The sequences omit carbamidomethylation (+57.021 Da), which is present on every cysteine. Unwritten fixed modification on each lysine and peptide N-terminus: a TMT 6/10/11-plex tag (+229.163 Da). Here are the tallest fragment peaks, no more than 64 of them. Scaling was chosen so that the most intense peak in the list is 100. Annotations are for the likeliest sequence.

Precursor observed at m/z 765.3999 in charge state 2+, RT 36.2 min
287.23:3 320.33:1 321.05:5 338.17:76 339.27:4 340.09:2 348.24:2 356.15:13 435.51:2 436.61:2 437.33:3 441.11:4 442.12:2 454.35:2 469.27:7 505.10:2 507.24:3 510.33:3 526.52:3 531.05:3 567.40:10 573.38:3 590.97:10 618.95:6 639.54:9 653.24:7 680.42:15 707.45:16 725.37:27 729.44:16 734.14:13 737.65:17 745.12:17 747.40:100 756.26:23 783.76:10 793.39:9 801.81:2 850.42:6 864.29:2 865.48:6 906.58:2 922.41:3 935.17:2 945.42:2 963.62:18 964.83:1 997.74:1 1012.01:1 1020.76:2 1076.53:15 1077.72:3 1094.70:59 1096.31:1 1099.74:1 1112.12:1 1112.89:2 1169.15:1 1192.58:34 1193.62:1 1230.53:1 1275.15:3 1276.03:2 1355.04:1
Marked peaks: 338.17 = y2 +YR, 510.33 = y4 +GD, 680.42 = y6 +LG, 793.39 = y7 +L, 1076.53 = y10 +LGI, 287.23 = b1 +G, 454.35 = b2 +S(ph), 737.65 = b5 +LGI, 850.42 = b6 +L, 1192.58 = b10, 573.38 = y11-H3PO4^2, 356.15 = b2-H3PO4, 437.33 = b2-NH3, 469.27 = b3-H3PO4, 526.52 = b4-H3PO4, 639.54 = b5-H3PO4, 865.48 = b7-H3PO4, 1094.70 = b10-H3PO4, 567.40 = y5 or b3, 963.62 = y9 or b7, 756.26 = p-H2O^2, 1193.62 = b10 13C
Proposed sequence: GS(ph)LGILLGGDYR (0.99)
PTMs: phosphorylation on S2
Molecular formula: C62[13C]4H110N16[15N]O22P
Theoretical neutral mass: 1528.7853 Da
Precursor mass error: -0.1 ppm
Bond coverage: 6 of 11
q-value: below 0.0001
Protein match: Angiomotin (AMOT, Q4VCS5)
Taxon: Homo sapiens

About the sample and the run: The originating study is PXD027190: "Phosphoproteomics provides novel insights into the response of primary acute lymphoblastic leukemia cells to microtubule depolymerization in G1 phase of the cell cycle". Species: Homo sapiens. Recorded for this sample: strain: ALL-5 primary acute lymphoblastic leukemia cells; material: cells (G1 phase, elutriated); health: acute lymphoblastic leukemia; medium: Iscove's Modified Dulbecco's Medium with supplements; extract: phosphopeptide enriched (TiO2 and Fe-NTA). Protease: trypsin. These spectra were measured on Orbitrap Fusion Lumos. Fragment masses are of low resolution, good to about 0.5 m/z.